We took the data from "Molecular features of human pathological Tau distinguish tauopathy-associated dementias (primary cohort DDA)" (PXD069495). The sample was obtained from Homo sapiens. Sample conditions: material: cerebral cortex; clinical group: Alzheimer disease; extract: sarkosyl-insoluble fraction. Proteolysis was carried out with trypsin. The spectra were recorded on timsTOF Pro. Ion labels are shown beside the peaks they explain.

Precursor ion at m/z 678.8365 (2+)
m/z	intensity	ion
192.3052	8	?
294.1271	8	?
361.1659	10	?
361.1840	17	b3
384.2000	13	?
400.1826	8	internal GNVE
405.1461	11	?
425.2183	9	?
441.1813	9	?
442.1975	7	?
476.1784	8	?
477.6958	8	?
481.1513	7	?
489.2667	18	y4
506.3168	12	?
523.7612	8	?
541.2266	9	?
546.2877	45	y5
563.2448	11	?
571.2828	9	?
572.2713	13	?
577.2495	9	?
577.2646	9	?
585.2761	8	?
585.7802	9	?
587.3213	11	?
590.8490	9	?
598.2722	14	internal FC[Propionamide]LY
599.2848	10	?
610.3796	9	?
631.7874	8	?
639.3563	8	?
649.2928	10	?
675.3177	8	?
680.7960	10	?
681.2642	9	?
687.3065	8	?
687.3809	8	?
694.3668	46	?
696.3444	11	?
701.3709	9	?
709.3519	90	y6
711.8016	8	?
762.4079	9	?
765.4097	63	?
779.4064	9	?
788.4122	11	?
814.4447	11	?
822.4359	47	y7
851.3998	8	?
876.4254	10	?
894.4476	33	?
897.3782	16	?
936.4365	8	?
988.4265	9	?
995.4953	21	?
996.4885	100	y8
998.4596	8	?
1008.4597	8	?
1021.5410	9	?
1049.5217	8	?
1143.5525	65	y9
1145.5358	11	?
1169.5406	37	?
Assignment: NVFC[Propionamide]LYGNVEK
Probability correct: 99%
Modified residues: propionamide on C4 | Calculated mass: 1355.6544 Da | Error: +3.0 ppm | Backbone bonds with an ion: 6 of 10 | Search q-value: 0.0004 | Protein: Heterogeneous nuclear ribonucleoprotein L (HNRNPL, P14866) | Protein positions: 401-411 | Observed mass: 1355.658 Da | Residues the ladder does not order: N1-V2, N8-K11